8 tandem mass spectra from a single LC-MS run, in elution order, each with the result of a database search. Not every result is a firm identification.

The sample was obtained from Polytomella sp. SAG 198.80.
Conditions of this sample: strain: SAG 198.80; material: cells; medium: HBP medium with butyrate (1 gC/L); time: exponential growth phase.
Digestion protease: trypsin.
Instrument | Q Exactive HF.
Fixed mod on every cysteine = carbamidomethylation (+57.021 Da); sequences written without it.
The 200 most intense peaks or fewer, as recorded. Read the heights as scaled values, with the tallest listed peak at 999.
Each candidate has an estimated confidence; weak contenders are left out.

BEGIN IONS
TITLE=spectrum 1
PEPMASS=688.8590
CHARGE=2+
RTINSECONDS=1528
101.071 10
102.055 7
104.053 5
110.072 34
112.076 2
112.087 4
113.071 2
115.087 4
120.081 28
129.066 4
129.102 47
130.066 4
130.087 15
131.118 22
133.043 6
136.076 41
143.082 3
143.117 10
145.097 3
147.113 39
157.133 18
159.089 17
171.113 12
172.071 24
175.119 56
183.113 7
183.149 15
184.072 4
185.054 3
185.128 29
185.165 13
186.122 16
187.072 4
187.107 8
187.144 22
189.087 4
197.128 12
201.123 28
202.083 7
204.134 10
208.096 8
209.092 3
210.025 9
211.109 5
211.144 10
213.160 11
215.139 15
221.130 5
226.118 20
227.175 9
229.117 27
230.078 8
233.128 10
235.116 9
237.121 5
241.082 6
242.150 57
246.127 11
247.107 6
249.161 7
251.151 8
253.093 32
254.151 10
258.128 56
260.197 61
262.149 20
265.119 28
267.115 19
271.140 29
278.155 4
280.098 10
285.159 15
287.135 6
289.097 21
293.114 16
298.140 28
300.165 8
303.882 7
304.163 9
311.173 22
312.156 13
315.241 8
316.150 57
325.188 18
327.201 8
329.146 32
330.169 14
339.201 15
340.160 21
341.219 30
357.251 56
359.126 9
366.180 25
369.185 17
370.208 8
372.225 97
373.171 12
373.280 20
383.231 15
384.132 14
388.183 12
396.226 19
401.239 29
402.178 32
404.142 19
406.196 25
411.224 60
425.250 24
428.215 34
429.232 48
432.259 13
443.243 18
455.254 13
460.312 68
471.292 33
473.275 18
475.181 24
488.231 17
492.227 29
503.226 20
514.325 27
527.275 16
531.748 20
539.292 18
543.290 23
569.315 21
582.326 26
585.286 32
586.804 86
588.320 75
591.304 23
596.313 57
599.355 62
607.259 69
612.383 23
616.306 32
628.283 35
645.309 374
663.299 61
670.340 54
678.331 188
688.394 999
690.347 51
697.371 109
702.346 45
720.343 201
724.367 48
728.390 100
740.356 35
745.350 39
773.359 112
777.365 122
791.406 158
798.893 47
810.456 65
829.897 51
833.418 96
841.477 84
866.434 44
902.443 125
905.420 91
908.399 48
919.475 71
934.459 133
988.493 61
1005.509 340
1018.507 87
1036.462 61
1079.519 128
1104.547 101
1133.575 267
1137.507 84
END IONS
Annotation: 147.113 y1 | 492.227 y4 | 591.304 y5 | 678.331 y6 | 791.406 y7 | 919.475 y8 | 1079.519 y9 | 185.128 b2 | 129.102 y1-H2O | 130.087 y1-NH3 | 373.171 y3-H2O | 902.443 y8-NH3 | 531.748 y9-NH3²⁺ | 157.133 a2 | 101.071 imm Q | 102.055 imm E | 133.043 imm C(cam)
Candidate sequences:
1) IALCQISVTEDK [0.90]
Further peaks fit a co-eluting peptide: M[+15.9949]GFNDRETVALIGAHTVGR, charge 3, m/z 687.35; its peaks: 175.119 y1 | 432.259 y4 | 569.315 y5 | 697.371 y7 | 810.456 y8 | 1137.507 b10

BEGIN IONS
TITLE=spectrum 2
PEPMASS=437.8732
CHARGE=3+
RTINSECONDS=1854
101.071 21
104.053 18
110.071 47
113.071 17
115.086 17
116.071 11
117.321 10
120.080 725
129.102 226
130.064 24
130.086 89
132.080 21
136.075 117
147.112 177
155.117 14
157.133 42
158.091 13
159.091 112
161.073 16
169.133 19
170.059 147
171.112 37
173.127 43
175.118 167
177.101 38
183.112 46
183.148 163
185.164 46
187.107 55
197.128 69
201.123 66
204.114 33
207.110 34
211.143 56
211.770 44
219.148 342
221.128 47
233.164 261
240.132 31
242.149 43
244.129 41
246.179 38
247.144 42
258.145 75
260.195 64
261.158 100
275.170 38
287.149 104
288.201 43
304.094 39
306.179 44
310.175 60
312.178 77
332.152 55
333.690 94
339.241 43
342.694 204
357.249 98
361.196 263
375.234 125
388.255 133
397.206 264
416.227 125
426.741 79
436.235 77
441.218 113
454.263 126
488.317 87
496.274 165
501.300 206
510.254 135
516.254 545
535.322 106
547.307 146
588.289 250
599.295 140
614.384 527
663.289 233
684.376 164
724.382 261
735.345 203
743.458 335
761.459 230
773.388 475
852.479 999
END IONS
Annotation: 175.118 y1 | 312.178 y2 | 441.218 y3 | 588.289 y4 | 735.345 y5 | 261.158 b2 | 158.091 y1-NH3 | 233.164 a2 | 110.071 imm H | 120.080 imm F
Candidate sequences:
1) FLDNSFFEHR [0.75]

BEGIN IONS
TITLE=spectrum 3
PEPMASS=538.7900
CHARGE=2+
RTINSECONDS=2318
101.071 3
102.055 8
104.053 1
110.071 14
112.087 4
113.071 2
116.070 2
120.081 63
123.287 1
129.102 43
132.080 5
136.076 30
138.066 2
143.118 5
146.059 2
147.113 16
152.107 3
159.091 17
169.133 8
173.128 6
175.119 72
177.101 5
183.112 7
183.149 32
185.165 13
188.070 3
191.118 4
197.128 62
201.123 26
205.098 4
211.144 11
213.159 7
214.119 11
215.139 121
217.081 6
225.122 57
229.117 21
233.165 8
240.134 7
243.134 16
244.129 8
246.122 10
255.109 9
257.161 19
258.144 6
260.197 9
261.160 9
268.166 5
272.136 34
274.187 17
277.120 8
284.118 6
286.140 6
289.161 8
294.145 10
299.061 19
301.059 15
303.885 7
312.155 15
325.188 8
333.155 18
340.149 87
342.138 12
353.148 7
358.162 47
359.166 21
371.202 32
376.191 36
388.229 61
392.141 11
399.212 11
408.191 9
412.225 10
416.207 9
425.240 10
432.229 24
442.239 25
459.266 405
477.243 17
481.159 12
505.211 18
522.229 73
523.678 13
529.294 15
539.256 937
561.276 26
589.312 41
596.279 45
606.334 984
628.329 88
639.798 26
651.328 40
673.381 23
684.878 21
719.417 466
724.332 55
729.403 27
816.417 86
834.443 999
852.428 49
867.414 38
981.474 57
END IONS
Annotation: 175.119 y1 | 274.187 y2 | 388.229 y3 | 459.266 y4 | 606.334 y5 | 719.417 y6 | 834.443 y7 | 243.134 b2 | 358.162 b3 | 257.161 y2-NH3 | 371.202 y3-NH3 | 442.239 y4-NH3 | 589.312 y5-NH3 | 225.122 b2-H2O | 340.149 b3-H2O | 102.055 a1 | 215.139 a2 | 201.123 int. LD-CO | 214.119 int. NV | 229.117 int. LD | 233.165 int. LF-CO | 261.160 int. LF | 333.155 int. FAN | 112.087 imm R-NH3 | 120.081 imm F | 359.166 b3 13C
Candidate sequences:
1) ELDLFANVR [0.90]

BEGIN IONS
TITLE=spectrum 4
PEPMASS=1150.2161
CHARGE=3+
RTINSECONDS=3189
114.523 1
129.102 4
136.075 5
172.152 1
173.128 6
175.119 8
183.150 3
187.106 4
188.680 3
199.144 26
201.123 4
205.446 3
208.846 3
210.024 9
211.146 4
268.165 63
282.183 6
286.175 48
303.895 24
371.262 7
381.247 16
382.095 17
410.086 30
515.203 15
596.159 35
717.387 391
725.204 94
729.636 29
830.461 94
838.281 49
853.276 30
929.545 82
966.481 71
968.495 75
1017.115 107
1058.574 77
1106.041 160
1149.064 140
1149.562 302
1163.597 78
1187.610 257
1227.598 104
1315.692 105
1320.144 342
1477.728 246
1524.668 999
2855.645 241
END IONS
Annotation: none
Candidate sequences: no peptide assigned

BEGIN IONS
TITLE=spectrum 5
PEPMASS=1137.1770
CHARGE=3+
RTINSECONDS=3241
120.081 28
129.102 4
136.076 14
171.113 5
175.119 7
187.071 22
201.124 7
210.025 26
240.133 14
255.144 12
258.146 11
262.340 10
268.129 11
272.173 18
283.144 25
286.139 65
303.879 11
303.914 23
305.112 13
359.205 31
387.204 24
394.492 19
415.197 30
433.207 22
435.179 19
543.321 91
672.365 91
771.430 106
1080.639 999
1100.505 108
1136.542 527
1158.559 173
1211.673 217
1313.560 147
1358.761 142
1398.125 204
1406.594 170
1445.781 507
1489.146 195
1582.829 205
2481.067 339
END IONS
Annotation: none
Candidate sequences: unassigned

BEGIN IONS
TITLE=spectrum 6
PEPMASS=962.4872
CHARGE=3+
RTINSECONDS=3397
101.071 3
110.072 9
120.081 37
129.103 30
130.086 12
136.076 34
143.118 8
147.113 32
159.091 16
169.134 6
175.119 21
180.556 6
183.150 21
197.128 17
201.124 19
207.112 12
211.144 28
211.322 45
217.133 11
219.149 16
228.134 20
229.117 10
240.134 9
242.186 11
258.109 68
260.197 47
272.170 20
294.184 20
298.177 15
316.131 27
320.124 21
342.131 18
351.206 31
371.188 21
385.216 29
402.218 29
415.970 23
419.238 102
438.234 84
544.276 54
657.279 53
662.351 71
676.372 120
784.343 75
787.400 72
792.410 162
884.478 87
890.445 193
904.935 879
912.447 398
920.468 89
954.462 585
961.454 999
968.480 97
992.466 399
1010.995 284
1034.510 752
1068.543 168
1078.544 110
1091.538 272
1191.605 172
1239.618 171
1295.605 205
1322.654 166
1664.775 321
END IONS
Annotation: none
Candidate sequences: not identified

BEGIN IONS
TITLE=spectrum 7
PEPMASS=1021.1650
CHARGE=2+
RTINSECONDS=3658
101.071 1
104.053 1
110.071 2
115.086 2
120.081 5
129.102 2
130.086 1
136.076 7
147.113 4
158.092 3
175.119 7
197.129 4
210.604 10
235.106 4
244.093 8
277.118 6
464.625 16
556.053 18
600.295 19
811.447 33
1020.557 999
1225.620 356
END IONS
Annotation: none
Candidate sequences: unknown

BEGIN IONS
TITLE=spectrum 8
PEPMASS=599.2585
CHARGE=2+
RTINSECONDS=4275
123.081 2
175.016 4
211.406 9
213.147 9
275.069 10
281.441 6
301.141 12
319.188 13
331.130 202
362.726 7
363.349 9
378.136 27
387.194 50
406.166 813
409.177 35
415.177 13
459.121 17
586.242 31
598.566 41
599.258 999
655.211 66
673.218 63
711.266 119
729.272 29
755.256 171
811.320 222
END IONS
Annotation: none
Candidate sequences: unknown